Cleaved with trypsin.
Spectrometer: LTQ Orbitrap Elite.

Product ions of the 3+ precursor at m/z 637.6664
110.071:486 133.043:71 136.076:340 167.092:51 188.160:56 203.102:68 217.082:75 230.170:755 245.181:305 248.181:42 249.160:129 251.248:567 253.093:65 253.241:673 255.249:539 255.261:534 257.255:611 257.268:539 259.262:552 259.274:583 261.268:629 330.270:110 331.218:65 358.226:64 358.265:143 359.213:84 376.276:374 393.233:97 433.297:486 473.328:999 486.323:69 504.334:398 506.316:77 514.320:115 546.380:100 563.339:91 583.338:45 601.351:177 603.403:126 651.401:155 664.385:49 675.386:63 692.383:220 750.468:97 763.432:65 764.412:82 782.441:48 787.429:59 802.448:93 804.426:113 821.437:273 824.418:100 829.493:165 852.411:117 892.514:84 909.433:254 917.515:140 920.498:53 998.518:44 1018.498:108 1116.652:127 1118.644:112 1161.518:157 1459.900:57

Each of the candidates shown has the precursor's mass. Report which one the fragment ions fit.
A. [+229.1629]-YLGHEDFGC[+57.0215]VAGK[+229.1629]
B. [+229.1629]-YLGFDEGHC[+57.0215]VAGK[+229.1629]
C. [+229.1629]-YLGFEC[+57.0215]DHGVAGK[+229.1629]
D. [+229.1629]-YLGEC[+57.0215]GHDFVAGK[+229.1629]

Option D, [+229.1629]-YLGEC[+57.0215]GHDFVAGK[+229.1629]. Matched b and y ion counts: 8 for A, 8 for B, 7 for C and 12 for D.

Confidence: near certain
Annotation:
* 230.17 = whole tag
* 433.30 = y2
* 110.07 = imm H
* 504.33 = y3
* 376.28 = y1
* 136.08 = imm Y
* 909.43 = b6
* 692.38 = b4
* 1161.52 = b8
* 358.27 = y1-H2O
* 603.40 = y4
* 852.41 = b5
* 824.42 = a5
* 393.23 = b1
* 750.47 = y5
* 563.34 = b3
* 506.32 = b2
* 133.04 = imm C(cam)
* 486.32 = y3-H2O
* 664.39 = a4